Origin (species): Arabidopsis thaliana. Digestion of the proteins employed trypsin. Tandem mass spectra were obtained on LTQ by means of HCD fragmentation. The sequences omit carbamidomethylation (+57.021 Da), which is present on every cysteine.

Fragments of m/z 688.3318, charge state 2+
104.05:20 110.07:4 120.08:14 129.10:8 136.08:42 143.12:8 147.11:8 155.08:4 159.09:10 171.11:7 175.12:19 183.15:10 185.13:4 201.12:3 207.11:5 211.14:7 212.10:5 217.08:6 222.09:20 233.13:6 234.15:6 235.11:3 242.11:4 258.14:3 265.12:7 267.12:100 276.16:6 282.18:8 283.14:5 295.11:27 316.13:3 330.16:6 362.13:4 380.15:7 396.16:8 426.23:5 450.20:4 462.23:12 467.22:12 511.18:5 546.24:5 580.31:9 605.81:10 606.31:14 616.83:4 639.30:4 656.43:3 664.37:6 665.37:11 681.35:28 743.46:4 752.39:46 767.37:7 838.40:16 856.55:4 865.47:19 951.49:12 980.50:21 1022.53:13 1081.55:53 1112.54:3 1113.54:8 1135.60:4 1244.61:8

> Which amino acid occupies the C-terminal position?
R = arginine.

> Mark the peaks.
ion	m/z
y1 +R	175.12
y3 +YE	467.22
y4 +I	580.31
y5 +T	681.35
y6 +A	752.39
y7 +L	865.47
y8 +D	980.50
y9 +T	1081.55
y10 +Y	1244.61
b2 +MY	295.11
b3 +T	396.16
b4 +D	511.18
y3-NH3	450.20
a2	267.12
int(LA)	185.13
int(TD)	217.08
int(YT)	265.12
int(TDL)	330.16
int(YTD-H2O)	362.13
int(YTD)	380.15
imm. M	104.05
imm. Y	136.08

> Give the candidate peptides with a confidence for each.
MYTDLATIYER
Assignment confidence: 99%

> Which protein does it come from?
V-type proton ATPase subunit B2 (VHA-B2, Q9SZN1), residues 304 to 314 (not unique: other genes encoding it, 9).